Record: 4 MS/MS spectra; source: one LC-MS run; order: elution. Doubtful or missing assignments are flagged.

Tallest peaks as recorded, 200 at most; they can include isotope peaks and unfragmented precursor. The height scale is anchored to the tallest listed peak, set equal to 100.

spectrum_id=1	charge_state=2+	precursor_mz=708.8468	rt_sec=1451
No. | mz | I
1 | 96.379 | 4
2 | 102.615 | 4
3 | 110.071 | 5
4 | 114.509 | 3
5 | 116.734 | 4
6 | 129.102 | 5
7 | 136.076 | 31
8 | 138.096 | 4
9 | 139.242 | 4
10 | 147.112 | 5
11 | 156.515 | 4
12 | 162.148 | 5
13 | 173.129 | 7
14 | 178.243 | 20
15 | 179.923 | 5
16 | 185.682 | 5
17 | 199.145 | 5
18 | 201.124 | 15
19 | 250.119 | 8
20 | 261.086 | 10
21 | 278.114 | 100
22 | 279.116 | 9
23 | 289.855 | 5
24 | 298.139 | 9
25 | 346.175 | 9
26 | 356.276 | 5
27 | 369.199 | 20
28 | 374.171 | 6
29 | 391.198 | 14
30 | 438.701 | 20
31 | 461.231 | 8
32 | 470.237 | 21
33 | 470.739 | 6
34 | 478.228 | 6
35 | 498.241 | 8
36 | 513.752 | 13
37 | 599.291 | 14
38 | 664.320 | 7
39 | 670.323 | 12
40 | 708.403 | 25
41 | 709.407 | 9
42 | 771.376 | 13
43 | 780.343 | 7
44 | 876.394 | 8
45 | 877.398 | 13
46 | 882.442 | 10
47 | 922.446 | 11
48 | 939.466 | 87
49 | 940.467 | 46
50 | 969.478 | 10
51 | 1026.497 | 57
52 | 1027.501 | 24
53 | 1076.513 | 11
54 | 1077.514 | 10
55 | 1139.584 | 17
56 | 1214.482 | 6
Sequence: YNISPATATEH(cam)R (moderate)
Observed mass: 1415.679 Da
Annotated peaks: 110.071 = immonium H, 136.076 = immonium Y, 173.129 = internal-IS-CO, 201.124 = internal-IS, 250.119 = a2, 261.086 = b2-NH3, 278.114 = b2, 279.116 = b2 M+1, 369.199 = y2, 374.171 = b3-NH3, 391.198 = b3, 461.231 = y8-H2O^2, 470.237 = y8^2, 470.739 = y8^2 M+1, 478.228 = b4, 498.241 = y3, 513.752 = y9^2, 599.291 = y4, 670.323 = y5, 771.376 = y6, 922.446 = y8-NH3, 939.466 = y8, 940.467 = y8 M+1, 1026.497 = y9, 1027.501 = y9 M+1, 1139.584 = y10

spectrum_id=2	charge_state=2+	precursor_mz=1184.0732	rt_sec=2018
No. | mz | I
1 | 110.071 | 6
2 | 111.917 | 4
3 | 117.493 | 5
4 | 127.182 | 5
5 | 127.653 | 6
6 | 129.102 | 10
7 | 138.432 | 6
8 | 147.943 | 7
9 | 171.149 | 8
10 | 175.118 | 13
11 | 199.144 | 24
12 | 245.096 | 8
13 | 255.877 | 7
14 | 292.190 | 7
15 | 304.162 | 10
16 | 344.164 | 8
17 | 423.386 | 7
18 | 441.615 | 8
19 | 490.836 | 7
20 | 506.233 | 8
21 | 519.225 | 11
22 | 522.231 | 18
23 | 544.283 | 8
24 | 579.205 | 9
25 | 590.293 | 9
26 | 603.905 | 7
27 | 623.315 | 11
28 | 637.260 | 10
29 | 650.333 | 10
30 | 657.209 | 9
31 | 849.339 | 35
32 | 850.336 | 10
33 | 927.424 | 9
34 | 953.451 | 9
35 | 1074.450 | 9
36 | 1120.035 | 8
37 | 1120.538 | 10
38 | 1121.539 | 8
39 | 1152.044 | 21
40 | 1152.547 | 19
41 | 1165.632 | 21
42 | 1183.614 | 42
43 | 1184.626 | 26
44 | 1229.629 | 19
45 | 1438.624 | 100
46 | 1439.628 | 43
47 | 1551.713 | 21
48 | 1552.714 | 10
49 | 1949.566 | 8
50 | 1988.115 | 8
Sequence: VVVTNGM(ox)VIPNYSKPDDW(diox)ER (weak)
Observed mass: 2366.132 Da
Annotated peaks: 171.149 = a2, 175.118 = y1, 199.144 = b2, 304.162 = y2, 522.231 = y3, 590.293 = internal-PNYSK, 637.260 = y4, 849.339 = y6, 850.336 = y6 M+1, 1438.624 = y11, 1439.628 = y11 M+1, 1551.713 = y12, 1552.714 = y12 M+1

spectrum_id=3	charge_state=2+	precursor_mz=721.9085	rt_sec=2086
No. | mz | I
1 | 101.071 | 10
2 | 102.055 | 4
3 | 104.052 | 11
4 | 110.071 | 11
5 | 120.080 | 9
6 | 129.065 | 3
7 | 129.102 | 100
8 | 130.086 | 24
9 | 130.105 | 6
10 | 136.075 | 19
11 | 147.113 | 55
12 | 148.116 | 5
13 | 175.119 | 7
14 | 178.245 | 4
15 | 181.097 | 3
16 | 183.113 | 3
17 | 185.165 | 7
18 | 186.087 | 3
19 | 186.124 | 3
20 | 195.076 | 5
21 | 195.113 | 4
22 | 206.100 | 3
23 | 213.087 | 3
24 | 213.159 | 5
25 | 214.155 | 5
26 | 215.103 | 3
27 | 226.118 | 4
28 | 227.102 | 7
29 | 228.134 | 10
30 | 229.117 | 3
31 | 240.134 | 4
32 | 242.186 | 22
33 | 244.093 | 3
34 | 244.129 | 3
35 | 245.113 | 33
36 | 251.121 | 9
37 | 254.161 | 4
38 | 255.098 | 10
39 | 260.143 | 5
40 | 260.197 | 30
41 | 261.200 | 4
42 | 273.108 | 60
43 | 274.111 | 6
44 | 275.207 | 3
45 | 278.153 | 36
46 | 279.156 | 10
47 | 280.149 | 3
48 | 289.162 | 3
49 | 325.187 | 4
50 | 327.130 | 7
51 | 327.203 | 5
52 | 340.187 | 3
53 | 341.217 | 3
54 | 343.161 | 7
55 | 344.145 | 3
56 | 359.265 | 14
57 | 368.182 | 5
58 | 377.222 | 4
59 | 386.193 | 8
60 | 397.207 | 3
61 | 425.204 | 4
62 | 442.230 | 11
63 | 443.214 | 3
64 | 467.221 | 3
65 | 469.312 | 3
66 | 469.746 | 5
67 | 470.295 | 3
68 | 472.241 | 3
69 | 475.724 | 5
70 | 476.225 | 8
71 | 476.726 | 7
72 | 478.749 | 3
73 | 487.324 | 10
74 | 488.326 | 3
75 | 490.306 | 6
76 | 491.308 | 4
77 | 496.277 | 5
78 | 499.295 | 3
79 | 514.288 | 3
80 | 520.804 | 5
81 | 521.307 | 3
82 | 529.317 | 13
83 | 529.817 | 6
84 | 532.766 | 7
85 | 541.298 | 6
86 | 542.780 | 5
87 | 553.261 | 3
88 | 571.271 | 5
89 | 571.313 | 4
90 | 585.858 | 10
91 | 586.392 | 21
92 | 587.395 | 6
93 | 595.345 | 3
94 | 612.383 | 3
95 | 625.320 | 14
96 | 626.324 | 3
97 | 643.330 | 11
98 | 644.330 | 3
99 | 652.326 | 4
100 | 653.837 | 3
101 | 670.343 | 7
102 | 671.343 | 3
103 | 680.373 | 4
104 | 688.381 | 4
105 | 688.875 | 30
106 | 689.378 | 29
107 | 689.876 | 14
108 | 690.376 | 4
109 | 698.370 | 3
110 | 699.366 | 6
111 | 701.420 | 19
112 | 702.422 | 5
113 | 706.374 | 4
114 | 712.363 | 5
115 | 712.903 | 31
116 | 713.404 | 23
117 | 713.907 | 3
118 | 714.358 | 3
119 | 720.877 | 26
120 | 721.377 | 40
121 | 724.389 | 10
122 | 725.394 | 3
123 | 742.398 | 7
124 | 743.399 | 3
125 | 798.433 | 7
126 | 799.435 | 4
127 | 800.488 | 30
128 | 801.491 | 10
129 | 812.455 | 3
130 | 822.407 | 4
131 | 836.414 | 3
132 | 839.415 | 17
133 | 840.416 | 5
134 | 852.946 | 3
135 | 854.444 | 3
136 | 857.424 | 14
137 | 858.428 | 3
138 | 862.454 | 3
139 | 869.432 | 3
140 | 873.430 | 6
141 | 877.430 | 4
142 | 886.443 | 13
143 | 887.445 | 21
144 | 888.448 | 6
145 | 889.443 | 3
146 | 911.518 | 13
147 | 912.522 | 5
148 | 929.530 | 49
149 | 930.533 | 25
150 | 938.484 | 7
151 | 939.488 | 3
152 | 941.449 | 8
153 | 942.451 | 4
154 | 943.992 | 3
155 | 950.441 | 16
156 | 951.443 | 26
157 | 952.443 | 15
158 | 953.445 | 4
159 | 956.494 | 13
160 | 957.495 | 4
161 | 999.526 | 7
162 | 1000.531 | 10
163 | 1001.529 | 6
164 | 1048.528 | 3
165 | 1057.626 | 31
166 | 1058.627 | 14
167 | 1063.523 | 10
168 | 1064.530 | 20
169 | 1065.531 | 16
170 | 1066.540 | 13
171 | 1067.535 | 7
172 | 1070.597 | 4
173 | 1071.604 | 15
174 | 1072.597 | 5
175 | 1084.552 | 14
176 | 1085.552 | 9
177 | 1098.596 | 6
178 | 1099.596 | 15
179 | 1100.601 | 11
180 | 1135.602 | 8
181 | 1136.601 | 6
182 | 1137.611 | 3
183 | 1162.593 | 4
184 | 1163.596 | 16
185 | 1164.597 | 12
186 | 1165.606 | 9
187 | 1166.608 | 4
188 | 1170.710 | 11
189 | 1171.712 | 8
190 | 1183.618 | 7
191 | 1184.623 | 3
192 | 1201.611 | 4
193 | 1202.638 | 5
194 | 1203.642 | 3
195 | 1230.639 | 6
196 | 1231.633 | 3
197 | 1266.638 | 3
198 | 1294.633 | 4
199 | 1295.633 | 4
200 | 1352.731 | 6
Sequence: E(me)ELKEVDVQVLK (weak); alternatively EE(me)LKEVDVQVLK (weak)
Too few site-determining ions to place the modification firmly.
Observed mass: 1441.802 Da
Annotated peaks under the best match: 101.071 = immonium Q, 102.055 = immonium E, 129.102 = y1-H2O, 130.086 = y1-NH3, 130.105 = y1-H2O M+1, 147.113 = y1, 148.116 = y1 M+1, 185.165 = internal-VL-CO, 213.159 = internal-VL, 215.103 = internal-VD, 228.134 = internal-VQ, 229.117 = internal-EV, 242.186 = y2-H2O, 245.113 = a2, 255.098 = b2-H2O, 260.197 = y2, 261.200 = y2 M+1, 273.108 = b2, 274.111 = b2 M+1, 327.203 = internal-VQV, 341.217 = internal-QVL, 343.161 = internal-DVQ, 344.145 = internal-EVD, 359.265 = y3, 368.182 = b3-H2O, 386.193 = b3, 442.230 = internal-VDVQ, 443.214 = internal-EVDV, 469.312 = y4-H2O, 469.746 = b8-H2O^2, 470.295 = y4-NH3, 472.241 = internal-KEVD, 478.749 = b8^2, 487.324 = y4, 488.326 = y4 M+1, 496.277 = b4-H2O, 514.288 = b4, 520.804 = y9-NH3^2, 521.307 = y9-NH3^2 M+1, 529.317 = y9^2, 529.817 = y9^2 M+1, 542.780 = b9^2, 585.858 = y10^2, 586.392 = y5, 587.395 = y5 M+1, 625.320 = b5-H2O, 626.324 = b5-H2O M+1, 643.330 = b5, 644.330 = b5 M+1, 701.420 = y6, 702.422 = y6 M+1, 712.903 = p-H2O^2, 713.404 = p-H2O^2 M+1, 713.907 = p-H2O^2 M+2, 724.389 = b6-H2O, 725.394 = b6-H2O M+1, 742.398 = b6, 743.399 = b6 M+1, 800.488 = y7, 801.491 = y7 M+1, 839.415 = b7-H2O, 840.416 = b7-H2O M+1, 857.424 = b7, 858.428 = b7 M+1, 911.518 = y8-H2O, 912.522 = y8-H2O M+1, 929.530 = y8, 930.533 = y8 M+1, 938.484 = b8-H2O, 939.488 = b8-H2O M+1, 956.494 = b8, 957.495 = b8 M+1, 1057.626 = y9, 1058.627 = y9 M+1, 1084.552 = b9, 1085.552 = b9 M+1, 1170.710 = y10, 1171.712 = y10 M+1, 1183.618 = b10, 1184.623 = b10 M+1

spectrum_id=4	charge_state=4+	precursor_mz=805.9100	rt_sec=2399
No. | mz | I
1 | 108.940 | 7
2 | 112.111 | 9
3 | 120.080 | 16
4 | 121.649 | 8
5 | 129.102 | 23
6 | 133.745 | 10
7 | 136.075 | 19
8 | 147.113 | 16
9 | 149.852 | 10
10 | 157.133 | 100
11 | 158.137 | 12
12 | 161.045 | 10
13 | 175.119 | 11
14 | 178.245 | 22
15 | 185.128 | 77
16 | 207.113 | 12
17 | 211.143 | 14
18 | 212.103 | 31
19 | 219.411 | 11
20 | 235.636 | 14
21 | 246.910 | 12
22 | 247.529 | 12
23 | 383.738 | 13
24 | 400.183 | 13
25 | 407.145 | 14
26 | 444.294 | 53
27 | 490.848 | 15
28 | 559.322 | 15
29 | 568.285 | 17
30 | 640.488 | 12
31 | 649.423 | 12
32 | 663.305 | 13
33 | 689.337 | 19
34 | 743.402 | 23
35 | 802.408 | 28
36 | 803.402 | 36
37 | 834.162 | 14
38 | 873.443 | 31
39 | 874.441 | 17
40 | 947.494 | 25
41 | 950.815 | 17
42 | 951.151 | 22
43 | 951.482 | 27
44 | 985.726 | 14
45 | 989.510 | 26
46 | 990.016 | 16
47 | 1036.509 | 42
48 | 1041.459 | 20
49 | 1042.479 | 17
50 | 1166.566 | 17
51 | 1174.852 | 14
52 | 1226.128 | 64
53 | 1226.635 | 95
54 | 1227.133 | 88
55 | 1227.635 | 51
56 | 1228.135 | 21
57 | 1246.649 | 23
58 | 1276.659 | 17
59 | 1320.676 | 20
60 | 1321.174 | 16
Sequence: ALADPNSTPQTFGRPGHINPLYAQDN(deam)GVLR (strong)
Chemical formula: C141H218N42O45
Precursor error: +1.5 ppm
Observed mass: 3219.611 Da
Residues the ladder does not order: A1-L2, A3-D4, P5-S7, P9-F12, G13-N19, P20-L21, Q24-D25, G27-L29
Annotated peaks: 120.080 = immonium F, 136.075 = immonium Y, 157.133 = a2, 158.137 = a2 M+1, 175.119 = y1, 185.128 = b2, 211.143 = internal-PL, 212.103 = internal-PN, 400.183 = internal-PNST, 444.294 = y4, 559.322 = y5, 802.408 = y7, 873.443 = y8, 874.441 = y8 M+1, 950.815 = y26^3, 951.151 = y26^3 M+1, 951.482 = y26^3 M+2, 989.510 = y18^2, 990.016 = y18^2 M+1, 1036.509 = y9, 1226.128 = y22^2, 1226.635 = y22^2 M+1, 1227.133 = y22^2 M+2, 1227.635 = y22^2 M+3, 1246.649 = y11, 1276.659 = y23^2

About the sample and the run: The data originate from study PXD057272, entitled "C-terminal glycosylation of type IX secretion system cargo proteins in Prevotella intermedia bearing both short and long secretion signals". The sample originates from Prevotella intermedia ATCC 25611 = DSM 20706. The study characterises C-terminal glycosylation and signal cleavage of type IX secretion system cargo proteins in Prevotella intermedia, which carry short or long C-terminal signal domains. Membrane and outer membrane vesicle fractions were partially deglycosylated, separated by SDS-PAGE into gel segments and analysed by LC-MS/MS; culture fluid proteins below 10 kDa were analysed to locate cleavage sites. Sample conditions: strain: ATCC 25611; medium: brain-heart infusion and tryptic soy broth with hemin, vitamin K and cysteine; time: 24 h growth. For digestion, trypsin was used. Analysis was carried out on Orbitrap Fusion Lumos.